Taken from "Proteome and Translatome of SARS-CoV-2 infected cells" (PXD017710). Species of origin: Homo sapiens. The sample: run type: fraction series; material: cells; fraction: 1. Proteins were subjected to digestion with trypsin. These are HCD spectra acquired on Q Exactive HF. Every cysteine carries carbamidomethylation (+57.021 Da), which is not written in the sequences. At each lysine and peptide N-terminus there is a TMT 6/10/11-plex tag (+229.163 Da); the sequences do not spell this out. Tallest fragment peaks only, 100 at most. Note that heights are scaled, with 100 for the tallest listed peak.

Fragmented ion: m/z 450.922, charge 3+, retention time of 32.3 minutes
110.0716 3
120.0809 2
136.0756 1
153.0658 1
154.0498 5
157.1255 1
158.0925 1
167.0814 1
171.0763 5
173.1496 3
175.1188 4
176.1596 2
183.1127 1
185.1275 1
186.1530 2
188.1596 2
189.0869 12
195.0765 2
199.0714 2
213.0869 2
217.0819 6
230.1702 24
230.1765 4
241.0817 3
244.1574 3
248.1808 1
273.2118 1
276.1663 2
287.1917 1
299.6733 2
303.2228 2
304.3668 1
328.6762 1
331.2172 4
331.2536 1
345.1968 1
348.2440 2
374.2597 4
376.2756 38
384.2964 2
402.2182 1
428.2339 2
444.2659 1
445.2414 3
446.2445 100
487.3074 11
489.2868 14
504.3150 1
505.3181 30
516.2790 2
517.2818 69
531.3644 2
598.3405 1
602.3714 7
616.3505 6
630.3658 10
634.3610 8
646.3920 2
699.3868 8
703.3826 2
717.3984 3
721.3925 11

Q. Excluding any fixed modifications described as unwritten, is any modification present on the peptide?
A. Negative.

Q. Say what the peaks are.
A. y1 +K at 376.28, y2 +E at 505.32, y3 +E at 634.36, y4 +S at 721.39, b1 +T at 331.22, b2 +D at 446.24, b3 +A at 517.28, b4 +I at 630.37, b5 +S at 717.40, y2-H2O at 487.31, y2-H2O++ at 244.16, y3-H2O at 616.35, y4-H2O at 703.38, b2-H2O at 428.23, b5-H2O at 699.39, a1 at 303.22, a3 at 489.29, a4 at 602.37, precursor-NH3+++ at 445.24, int(AI) at 185.13, int(SE-CO) at 189.09, int(SE-H2O) at 199.07, int(SE) at 217.08, whole tag at 230.17

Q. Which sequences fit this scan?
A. TDAISEEK (99%)

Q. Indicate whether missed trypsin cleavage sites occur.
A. No.

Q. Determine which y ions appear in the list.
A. y1, y2, y3 and y4.